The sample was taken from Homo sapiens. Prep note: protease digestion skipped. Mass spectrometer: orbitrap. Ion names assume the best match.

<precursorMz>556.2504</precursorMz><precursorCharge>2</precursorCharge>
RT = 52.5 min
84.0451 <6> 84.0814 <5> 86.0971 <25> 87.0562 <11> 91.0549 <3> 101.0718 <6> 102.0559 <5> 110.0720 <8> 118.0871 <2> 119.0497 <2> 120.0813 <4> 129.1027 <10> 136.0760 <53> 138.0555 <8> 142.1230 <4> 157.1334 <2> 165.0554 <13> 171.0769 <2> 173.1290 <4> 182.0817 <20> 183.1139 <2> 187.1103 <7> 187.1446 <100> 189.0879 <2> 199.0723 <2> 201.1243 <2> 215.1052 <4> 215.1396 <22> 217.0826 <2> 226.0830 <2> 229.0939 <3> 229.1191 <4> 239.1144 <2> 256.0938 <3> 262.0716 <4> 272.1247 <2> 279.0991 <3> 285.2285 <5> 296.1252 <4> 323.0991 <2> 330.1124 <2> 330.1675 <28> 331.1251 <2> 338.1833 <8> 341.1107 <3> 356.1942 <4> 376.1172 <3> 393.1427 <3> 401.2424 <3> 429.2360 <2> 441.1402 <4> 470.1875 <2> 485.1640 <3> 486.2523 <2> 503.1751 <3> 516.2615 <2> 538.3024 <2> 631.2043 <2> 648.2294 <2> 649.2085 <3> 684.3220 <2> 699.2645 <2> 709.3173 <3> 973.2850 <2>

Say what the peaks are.
187.14	a2
136.08	immonium Y
330.17	b3
86.10	immonium L/I
215.14	b2
182.08	y1
87.06	immonium N
187.11	int(DV-CO)
84.05	immonium E-H2O
102.06	immonium E
229.12	int(ID)
215.11	int(DV)
296.13	y2
279.10	y2-NH3
229.09	int(NN)
393.14	y3-NH3
401.24	a4
272.12	int(DVG)
217.08	int(SE)
199.07	int(SE-H2O)
429.24	b4
201.12	int(ID-CO)
684.32	b7-H2O
486.25	b5
189.09	int(SE-CO)
331.13	int(SEN)

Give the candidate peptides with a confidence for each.
1. TIDVGSENNY	0.99

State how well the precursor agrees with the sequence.
Against the calculated m/z of 556.2487, the error is +3.0 ppm.

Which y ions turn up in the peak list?
y1 and y2.

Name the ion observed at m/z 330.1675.
Ion b3 is the peak at m/z 330.1675: the first 3 residues (TID), charge 1+.

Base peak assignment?
Assignment for m/z 187.1446: a2, i.e. the first 2 residues (TI), charge 1+, minus CO.